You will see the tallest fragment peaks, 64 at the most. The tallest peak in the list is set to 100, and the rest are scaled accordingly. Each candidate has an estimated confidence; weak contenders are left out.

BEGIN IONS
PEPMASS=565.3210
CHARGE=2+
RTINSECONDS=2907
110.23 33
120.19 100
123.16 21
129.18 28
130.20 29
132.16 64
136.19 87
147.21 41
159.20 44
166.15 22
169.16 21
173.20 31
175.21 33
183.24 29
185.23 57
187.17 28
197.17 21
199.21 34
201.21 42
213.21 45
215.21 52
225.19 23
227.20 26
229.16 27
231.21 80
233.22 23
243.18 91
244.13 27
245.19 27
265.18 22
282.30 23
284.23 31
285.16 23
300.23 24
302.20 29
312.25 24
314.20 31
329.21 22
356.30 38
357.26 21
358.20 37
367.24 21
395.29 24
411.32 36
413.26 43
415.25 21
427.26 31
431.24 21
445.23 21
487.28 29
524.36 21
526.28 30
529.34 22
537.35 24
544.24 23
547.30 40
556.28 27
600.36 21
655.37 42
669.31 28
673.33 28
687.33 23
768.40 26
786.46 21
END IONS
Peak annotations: 132.16 y1, 213.21 y2-H2O, 215.21 a2, 225.19 b2-H2O, 231.21 y2, 243.18 b2, 356.30 b3, 556.28 precursor-H2O++, 600.36 b5, 669.31 b6-H2O, 687.33 b6, 768.40 b7-H2O, 786.46 b7
Putative peptide: IEIEDSVLVL, 99%
Modified residues: none
Chemical formula: C51H88N10O18
Calculated monoisotopic mass: 1128.6278 Da
Mass error: -0.3 ppm
Backbone bonds with an ion: 7 of 9
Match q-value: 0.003
Source protein: Protein disulfide-isomerase (LOC551435, A0A7M7SQD3)
Neutral mass: 1128.627 Da
Cleavage: one end was not made by the enzyme
Residues whose order the peaks leave open: I1-E2, E4-D5

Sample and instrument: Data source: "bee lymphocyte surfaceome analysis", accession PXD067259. Species: Apis mellifera. Conditions of this sample: material: hemocytes; extract: cell-surface tryptic shaving peptides. Protease used: trypsin. Setup: Orbitrap Exploris 240, HCD. MS2 resolution: low (0.5 m/z tolerance).